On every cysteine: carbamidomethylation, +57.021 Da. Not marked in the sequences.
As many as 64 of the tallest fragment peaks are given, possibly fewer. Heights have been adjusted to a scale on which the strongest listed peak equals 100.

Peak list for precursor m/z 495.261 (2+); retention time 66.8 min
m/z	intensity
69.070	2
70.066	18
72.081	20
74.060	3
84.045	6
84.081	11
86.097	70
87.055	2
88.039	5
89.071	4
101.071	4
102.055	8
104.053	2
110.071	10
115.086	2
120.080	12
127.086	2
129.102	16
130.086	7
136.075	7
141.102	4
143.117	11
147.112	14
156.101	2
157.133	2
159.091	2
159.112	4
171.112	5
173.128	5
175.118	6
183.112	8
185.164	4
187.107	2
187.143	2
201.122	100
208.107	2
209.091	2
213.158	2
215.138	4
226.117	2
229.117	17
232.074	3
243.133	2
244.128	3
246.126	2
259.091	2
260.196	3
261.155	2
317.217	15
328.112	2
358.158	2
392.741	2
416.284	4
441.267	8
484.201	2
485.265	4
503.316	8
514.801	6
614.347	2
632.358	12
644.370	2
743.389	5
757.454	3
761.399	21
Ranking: {"DLEESVGLK": "99%"}
Mods: none; Matched intensity: 73%; Backbone bonds with an ion: 7 of 8; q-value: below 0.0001; Species: Sparus aurata; Precursor neutral mass: 988.507 Da; Order not fixed by the main ion series: D1-L2
Marked peaks: a2 at 201.122 | imm. L/I at 86.097 | y7 at 761.399 | imm. V at 72.081 | b2 at 229.117 | y1-H2O at 129.102 | y3 at 317.217 | y1 at 147.112 | y6 at 632.358 | int GL-CO at 143.117 | imm. K-NH3 at 84.081 | imm. E at 102.055 | y5 at 503.316 | y1-NH3 at 130.086 | imm. E-H2O at 84.045 | a1 at 88.039 | int GL at 171.112 | y7-H2O at 743.389 | int LE-CO at 215.138 | y4 at 416.284 | int SV-CO at 159.112 | y2 at 260.196 | int SVG at 244.128 | int EE at 259.091 | int SVG-H2O at 226.117 | int LE at 243.133 | y6-H2O at 614.347 | b3 at 358.158 | int SV at 187.107

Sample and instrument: Organism of origin: Sparus aurata. Sample conditions: material: skin mucus; treatment: hypoxia. Proteins were cut into peptides with trypsin. Run on Q Exactive.